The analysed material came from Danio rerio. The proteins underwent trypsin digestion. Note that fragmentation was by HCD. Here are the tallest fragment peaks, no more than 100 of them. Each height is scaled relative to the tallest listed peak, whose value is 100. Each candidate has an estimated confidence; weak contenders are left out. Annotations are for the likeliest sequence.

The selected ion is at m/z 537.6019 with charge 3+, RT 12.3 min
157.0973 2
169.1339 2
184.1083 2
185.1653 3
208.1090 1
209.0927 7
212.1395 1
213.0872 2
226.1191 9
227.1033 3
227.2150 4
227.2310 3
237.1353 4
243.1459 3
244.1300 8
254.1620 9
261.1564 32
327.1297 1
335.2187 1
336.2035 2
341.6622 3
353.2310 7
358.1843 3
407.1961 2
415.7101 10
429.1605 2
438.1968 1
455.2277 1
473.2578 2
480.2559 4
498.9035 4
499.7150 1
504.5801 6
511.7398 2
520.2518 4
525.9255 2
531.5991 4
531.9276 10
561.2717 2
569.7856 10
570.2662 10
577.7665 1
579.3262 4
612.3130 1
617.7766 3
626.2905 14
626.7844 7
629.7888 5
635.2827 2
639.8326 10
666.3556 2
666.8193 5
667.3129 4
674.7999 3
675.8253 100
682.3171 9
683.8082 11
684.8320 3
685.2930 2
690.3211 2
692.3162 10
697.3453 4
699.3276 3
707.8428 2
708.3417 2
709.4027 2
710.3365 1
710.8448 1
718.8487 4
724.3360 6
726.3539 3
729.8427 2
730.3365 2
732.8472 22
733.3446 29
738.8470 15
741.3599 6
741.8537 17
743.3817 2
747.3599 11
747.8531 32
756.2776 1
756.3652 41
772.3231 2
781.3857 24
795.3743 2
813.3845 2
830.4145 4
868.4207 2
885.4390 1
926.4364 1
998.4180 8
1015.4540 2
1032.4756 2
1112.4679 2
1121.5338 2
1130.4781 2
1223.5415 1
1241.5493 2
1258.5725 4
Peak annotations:
261.16 y2
743.38 y6
830.41 y7
415.71 y7++
1032.48 y9
1258.57 y11
629.79 y11++
707.84 y12++
756.37 y13++
504.58 y13+++
353.23 b3
579.33 b5
666.36 b6
781.39 b7
868.42 b8
569.79 b10++
675.83 b12++
732.85 b13++
243.15 y2-H2O
244.13 y2-NH3
455.23 y4-H2O
612.31 y5-NH3
726.35 y6-NH3
813.38 y7-NH3
407.20 y7-NH3++
1015.45 y9-NH3
1241.55 y11-NH3
699.33 y12-NH3++
747.36 y13-H2O++
747.85 y13-NH3++
335.22 b3-H2O
336.20 b3-NH3
1121.53 b10-NH3
561.27 b10-NH3++
666.82 b12-H2O++
667.31 b12-NH3++
724.34 b13-NH3++
169.13 a2
531.60 parent-H2O+++
531.93 parent-NH3+++
209.09 int PE-H2O
213.09 int PD
227.10 int PE
254.16 int PR
327.13 int PDN
358.18 int SNR
429.16 int PESD
480.26 int PRPE
682.32 int PRPESD
708.34 y12++ 13C
733.34 b13++ 13C
Rank 1: VPRPESDSNRPDNK (prob. 0.99)
Monoisotopic mass: 1609.7808 Da | Precursor mass error: +1.9 ppm | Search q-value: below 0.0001 | Neutral mass: 1609.784 Da | Order not shown by the fragments: P4-E5, N9-R10, P11-D12